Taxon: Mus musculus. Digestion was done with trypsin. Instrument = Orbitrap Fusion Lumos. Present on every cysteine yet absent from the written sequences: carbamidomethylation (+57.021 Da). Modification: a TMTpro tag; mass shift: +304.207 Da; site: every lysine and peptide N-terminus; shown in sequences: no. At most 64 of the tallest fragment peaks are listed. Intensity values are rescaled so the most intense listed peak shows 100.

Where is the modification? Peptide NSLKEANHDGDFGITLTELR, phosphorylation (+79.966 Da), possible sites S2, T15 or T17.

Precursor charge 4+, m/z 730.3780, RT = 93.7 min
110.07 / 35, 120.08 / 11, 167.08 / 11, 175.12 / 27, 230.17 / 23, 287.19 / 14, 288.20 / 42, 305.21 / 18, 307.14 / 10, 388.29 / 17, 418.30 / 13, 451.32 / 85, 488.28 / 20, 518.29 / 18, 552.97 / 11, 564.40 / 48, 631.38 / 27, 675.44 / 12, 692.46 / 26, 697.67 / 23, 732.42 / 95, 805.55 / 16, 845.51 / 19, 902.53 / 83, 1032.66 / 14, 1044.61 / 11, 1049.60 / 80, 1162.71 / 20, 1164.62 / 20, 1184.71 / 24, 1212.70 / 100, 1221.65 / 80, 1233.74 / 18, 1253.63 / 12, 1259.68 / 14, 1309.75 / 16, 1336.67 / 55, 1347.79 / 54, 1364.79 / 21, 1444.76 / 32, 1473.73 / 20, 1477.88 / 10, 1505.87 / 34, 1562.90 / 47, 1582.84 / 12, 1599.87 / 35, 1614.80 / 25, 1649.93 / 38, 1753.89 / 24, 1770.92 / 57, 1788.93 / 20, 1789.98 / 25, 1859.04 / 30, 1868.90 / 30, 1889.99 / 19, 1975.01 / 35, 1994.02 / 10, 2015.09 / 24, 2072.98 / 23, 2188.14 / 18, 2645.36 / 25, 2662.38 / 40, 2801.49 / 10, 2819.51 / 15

The modification is located at S2, i.e. NS(ph)LKEANHDGDFGITLTELR. Localization to S2 is in line with y6 at 732.42, y8 at 902.53 and y11 at 1221.65; localization to T15 is not. S2 fits y6 at 732.42, y8 at 902.53 and y11 at 1221.65; the alternative, T17, fails to.

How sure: very strong
What each peak is: 110.07 = imm(H) | 120.08 = imm(F) | 175.12 = y1 | 288.20 = y2 | 305.21 = intact tag | 488.28 = b2-98 | 518.29 = y4 | 631.38 = y5 | 675.44 = internal LKE | 732.42 = y6 | 845.51 = y7 | 902.53 = y8 | 1049.60 = y9 | 1162.71 = b5-98 | 1164.62 = y10 | 1221.65 = y11 | 1233.74 = b6-98 | 1336.67 = y12 | 1347.79 = b7-98 | 1473.73 = y13 | 1599.87 = b9-98